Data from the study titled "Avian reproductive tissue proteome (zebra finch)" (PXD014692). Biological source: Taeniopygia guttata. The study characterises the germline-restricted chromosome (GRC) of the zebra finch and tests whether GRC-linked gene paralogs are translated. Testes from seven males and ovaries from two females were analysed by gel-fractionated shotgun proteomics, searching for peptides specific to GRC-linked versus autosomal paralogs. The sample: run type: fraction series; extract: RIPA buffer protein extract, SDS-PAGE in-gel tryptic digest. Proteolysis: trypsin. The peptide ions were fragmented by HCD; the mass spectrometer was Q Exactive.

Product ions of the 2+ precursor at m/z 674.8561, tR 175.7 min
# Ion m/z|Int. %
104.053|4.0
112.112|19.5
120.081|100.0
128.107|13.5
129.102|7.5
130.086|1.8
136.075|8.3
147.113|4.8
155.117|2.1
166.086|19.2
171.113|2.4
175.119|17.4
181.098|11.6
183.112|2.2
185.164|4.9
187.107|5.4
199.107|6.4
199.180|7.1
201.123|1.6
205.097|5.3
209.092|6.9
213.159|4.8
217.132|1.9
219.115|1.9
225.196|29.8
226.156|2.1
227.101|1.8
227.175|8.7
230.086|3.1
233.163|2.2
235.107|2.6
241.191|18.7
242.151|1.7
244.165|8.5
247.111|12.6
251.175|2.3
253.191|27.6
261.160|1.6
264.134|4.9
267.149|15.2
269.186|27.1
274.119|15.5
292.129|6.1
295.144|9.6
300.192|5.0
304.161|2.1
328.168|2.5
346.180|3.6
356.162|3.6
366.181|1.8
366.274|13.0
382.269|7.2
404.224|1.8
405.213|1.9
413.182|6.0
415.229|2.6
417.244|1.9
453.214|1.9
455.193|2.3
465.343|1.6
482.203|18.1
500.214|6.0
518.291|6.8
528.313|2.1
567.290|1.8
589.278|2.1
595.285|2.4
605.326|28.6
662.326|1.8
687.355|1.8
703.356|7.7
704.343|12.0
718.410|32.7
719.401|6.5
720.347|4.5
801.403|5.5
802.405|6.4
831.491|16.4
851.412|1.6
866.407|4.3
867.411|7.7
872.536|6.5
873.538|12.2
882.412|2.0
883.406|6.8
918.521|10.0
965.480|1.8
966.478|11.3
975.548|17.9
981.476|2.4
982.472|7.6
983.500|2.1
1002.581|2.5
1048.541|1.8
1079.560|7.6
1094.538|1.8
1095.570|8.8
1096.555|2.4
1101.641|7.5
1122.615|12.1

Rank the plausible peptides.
{"EPFGSILSTLER": 0.99}

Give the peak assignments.
y1 175.119
y2 304.161
y3 417.244
y4 518.291
y5 605.326
y6 718.410
y7 831.491
y8 918.521
y9 975.548
y10 1122.615
b2 227.101
b2-H2O 209.092
b3-H2O 356.162
b4-H2O 413.182
b5-H2O 500.214
a2 199.107
a3 346.180
internal FGS-H2O 274.119
internal FGS 292.129
internal FGSI 405.213
immonium F 120.081